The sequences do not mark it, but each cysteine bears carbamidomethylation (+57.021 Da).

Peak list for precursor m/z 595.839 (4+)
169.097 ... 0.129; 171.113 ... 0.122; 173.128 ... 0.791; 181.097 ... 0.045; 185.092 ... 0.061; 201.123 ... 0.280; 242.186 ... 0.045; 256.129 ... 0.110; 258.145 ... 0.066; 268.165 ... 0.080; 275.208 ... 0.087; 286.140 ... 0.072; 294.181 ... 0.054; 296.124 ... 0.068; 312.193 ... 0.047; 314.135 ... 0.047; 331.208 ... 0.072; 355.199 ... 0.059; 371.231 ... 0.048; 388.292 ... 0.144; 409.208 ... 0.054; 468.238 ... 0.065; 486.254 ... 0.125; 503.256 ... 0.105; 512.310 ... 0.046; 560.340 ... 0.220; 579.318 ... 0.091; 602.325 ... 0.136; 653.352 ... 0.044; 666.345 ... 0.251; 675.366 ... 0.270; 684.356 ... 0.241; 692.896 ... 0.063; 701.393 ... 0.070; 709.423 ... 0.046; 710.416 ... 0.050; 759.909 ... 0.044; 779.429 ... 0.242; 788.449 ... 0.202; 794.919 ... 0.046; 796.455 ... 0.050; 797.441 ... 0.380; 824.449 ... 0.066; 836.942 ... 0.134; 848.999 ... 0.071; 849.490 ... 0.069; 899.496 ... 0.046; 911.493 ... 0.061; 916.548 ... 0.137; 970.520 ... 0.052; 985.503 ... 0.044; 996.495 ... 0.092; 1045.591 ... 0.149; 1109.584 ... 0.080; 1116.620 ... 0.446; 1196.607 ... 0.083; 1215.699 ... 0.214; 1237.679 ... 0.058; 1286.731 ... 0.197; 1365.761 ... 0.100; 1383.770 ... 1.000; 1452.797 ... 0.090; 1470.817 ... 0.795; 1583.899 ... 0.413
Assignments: 275.21 -> y2 +KK | 388.29 -> y3 +I | 560.34 -> y5 +GD | 675.37 -> y6 +N(+0.98) | 788.45 -> y7 +L | 916.55 -> y8 +K | 1045.59 -> y9 +E | 1116.62 -> y10 +A | 1215.70 -> y11 +V | 1286.73 -> y12 +A | 1470.82 -> y14 +SP | 1583.90 -> y15 +I | 849.00 -> y16++ +L | 201.12 -> b2 +TV | 258.15 -> b3 +G | 371.23 -> b4 +I | 486.25 -> b5 +D | 684.36 -> b7 +PT | 797.44 -> b8 +L | 1365.76 -> y13-H2O | 1452.80 -> y14-H2O | 666.35 -> b7-H2O | 779.43 -> b8-H2O | 173.13 -> a2 | 169.10 -> PA internal | 171.11 -> GI internal | 185.09 -> SP internal | 242.19 -> KL internal | 256.13 -> SPA internal | 268.17 -> PAV internal | 286.14 -> GID internal | 294.18 -> PTL-H2O internal | 296.12 -> DPT-H2O internal | 312.19 -> PTL internal | 314.14 -> DPT internal | 355.20 -> SPAV internal | 512.31 -> PTLIS internal
Best hit: TVGIDPTLISPAVAEKLN(+0.98)GDIKK [99%]
Mods: deamidation on N18 | Calculated monoisotopic mass: 2379.3261 Da | Bond coverage: 17 of 22 | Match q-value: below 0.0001 | Protein: Probable Xaa-Pro aminopeptidase P (SMACR_08089, A0A8S8ZKU6)

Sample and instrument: Species sampled: Sordaria macrospora. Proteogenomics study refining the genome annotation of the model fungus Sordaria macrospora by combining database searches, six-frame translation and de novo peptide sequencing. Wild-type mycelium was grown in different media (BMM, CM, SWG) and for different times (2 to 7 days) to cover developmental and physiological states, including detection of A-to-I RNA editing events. Enzymatic digestion was performed using trypsin.